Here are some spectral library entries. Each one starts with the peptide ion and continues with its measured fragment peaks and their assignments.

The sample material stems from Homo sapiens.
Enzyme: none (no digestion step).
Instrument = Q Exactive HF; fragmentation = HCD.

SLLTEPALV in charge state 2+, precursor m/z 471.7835
```
x=70.066, RelativeIntensity=26, label=P immonium
x=72.082, RelativeIntensity=46, label=V immonium
x=73.906, RelativeIntensity=5
x=83.050, RelativeIntensity=6
x=84.082, RelativeIntensity=13
x=86.098, RelativeIntensity=100, label=L/I immonium
x=87.045, RelativeIntensity=5
x=89.061, RelativeIntensity=23
x=97.423, RelativeIntensity=6
x=118.087, RelativeIntensity=42, label=y1+
x=129.103, RelativeIntensity=24
x=133.087, RelativeIntensity=13
x=168.557, RelativeIntensity=6
x=169.098, RelativeIntensity=15, label=internal-PA
x=171.337, RelativeIntensity=6
x=173.130, RelativeIntensity=29, label=a2+
x=201.125, RelativeIntensity=20, label=b2+
x=218.871, RelativeIntensity=5
x=231.172, RelativeIntensity=10, label=y2+
x=282.183, RelativeIntensity=11, label=internal-PAL
x=302.343, RelativeIntensity=10
x=302.364, RelativeIntensity=17
x=314.207, RelativeIntensity=6, label=b3+
x=351.206, RelativeIntensity=8
x=363.793, RelativeIntensity=9
x=399.264, RelativeIntensity=9, label=y4+
x=426.801, RelativeIntensity=9
x=534.937, RelativeIntensity=6
x=578.952, RelativeIntensity=6
x=647.640, RelativeIntensity=9
x=717.327, RelativeIntensity=6
x=883.669, RelativeIntensity=6
```
Posterior probability: 0.98

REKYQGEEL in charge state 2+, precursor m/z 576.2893
```
x=84.045, RelativeIntensity=25, label=E-H2O immonium
x=84.082, RelativeIntensity=58, label=K-NH3 immonium
x=86.097, RelativeIntensity=29, label=L/I immonium
x=91.055, RelativeIntensity=47
x=101.072, RelativeIntensity=18, label=Q immonium
x=102.056, RelativeIntensity=27, label=E immonium
x=129.103, RelativeIntensity=78
x=132.102, RelativeIntensity=36, label=y1+
x=136.076, RelativeIntensity=60, label=Y immonium
x=159.077, RelativeIntensity=11, label=internal-GE-CO
x=187.072, RelativeIntensity=36, label=internal-GE
x=197.129, RelativeIntensity=17
x=211.754, RelativeIntensity=19
x=239.096, RelativeIntensity=12
x=241.082, RelativeIntensity=12, label=internal-EE-H2O
x=243.135, RelativeIntensity=100, label=y2-H2O+
x=259.092, RelativeIntensity=10, label=internal-EE
x=261.145, RelativeIntensity=12, label=y2+
x=286.152, RelativeIntensity=16, label=b2+
x=292.129, RelativeIntensity=12, label=internal-YQ
x=298.104, RelativeIntensity=10, label=internal-GEE-H2O
x=303.178, RelativeIntensity=12
x=316.115, RelativeIntensity=16, label=internal-GEE
x=353.186, RelativeIntensity=9, label=b5++
x=355.071, RelativeIntensity=40
x=373.184, RelativeIntensity=8, label=b6-NH3++
x=390.704, RelativeIntensity=8
x=395.197, RelativeIntensity=9
x=414.247, RelativeIntensity=20, label=b3+
x=414.703, RelativeIntensity=8
x=423.710, RelativeIntensity=11
x=428.700, RelativeIntensity=9
x=432.223, RelativeIntensity=30
x=437.216, RelativeIntensity=29, label=b7-H2O++
x=437.709, RelativeIntensity=27, label=b7-NH3++
x=446.221, RelativeIntensity=36, label=b7++
x=487.740, RelativeIntensity=12
x=488.234, RelativeIntensity=12
x=493.223, RelativeIntensity=15
x=496.251, RelativeIntensity=8
x=496.745, RelativeIntensity=40
x=501.736, RelativeIntensity=25, label=b8-H2O++
x=502.232, RelativeIntensity=29, label=b8-NH3++
x=510.249, RelativeIntensity=17
x=510.743, RelativeIntensity=99, label=b8++
x=519.747, RelativeIntensity=39
x=525.280, RelativeIntensity=18
x=544.282, RelativeIntensity=9
x=553.289, RelativeIntensity=17
x=558.770, RelativeIntensity=8
x=567.284, RelativeIntensity=37, label=p-H2O++
x=677.375, RelativeIntensity=10, label=a5+
x=688.344, RelativeIntensity=16, label=b5-NH3+
x=705.370, RelativeIntensity=62, label=b5+
x=711.338, RelativeIntensity=8
x=745.362, RelativeIntensity=9, label=b6-NH3+
x=762.396, RelativeIntensity=23, label=b6+
x=863.441, RelativeIntensity=11, label=a7+
x=873.417, RelativeIntensity=9, label=b7-H2O+
x=874.408, RelativeIntensity=10, label=b7-NH3+
x=891.435, RelativeIntensity=55, label=b7+
x=893.448, RelativeIntensity=15
x=1020.478, RelativeIntensity=19, label=b8+
x=1022.488, RelativeIntensity=16
```
Posterior probability: 0.99

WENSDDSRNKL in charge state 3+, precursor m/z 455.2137
```
x=102.056, RelativeIntensity=6, label=E immonium
x=110.072, RelativeIntensity=5
x=116.071, RelativeIntensity=8
x=129.103, RelativeIntensity=33
x=130.065, RelativeIntensity=17
x=132.081, RelativeIntensity=21
x=132.102, RelativeIntensity=17, label=y1+
x=141.102, RelativeIntensity=3
x=147.077, RelativeIntensity=3
x=157.061, RelativeIntensity=5
x=159.092, RelativeIntensity=70, label=W immonium
x=160.076, RelativeIntensity=6
x=169.097, RelativeIntensity=4
x=170.060, RelativeIntensity=100
x=181.061, RelativeIntensity=4
x=187.087, RelativeIntensity=4
x=199.072, RelativeIntensity=6
x=202.083, RelativeIntensity=6, label=internal-NS
x=211.206, RelativeIntensity=15
x=213.087, RelativeIntensity=4
x=213.124, RelativeIntensity=5
x=216.103, RelativeIntensity=20
x=225.103, RelativeIntensity=6
x=226.083, RelativeIntensity=12, label=internal-EN-H2O
x=237.135, RelativeIntensity=5
x=244.094, RelativeIntensity=4, label=internal-EN
x=253.098, RelativeIntensity=5
x=271.109, RelativeIntensity=7
x=288.135, RelativeIntensity=6, label=a2+
x=299.103, RelativeIntensity=11
x=300.678, RelativeIntensity=9, label=y5-NH3++
x=301.164, RelativeIntensity=4
x=309.191, RelativeIntensity=34, label=y5++
x=313.115, RelativeIntensity=4
x=316.130, RelativeIntensity=6, label=b2+
x=358.187, RelativeIntensity=5, label=y6-NH3++
x=366.704, RelativeIntensity=10, label=y6++
x=396.121, RelativeIntensity=4
x=424.218, RelativeIntensity=7, label=y7++
x=443.863, RelativeIntensity=5
x=449.539, RelativeIntensity=13, label=p-NH3+++
x=458.729, RelativeIntensity=4, label=y8-H2O++
x=467.734, RelativeIntensity=17, label=y8++
x=469.253, RelativeIntensity=4
x=486.279, RelativeIntensity=12, label=internal-SRNK
x=504.289, RelativeIntensity=4
x=516.243, RelativeIntensity=8, label=y9-NH3++
x=523.730, RelativeIntensity=6
x=524.757, RelativeIntensity=13, label=y9++
x=571.266, RelativeIntensity=6
x=571.759, RelativeIntensity=10
x=580.272, RelativeIntensity=22, label=y10-H2O++
x=584.279, RelativeIntensity=4
x=589.277, RelativeIntensity=10, label=y10++
x=601.306, RelativeIntensity=7
x=617.263, RelativeIntensity=7
x=617.374, RelativeIntensity=13, label=y5+
x=716.332, RelativeIntensity=4
x=732.403, RelativeIntensity=11, label=y6+
x=795.364, RelativeIntensity=5
x=803.367, RelativeIntensity=6
x=847.430, RelativeIntensity=11, label=y7+
x=934.458, RelativeIntensity=15, label=y8+
x=1059.469, RelativeIntensity=3
```
Posterior probability: 0.99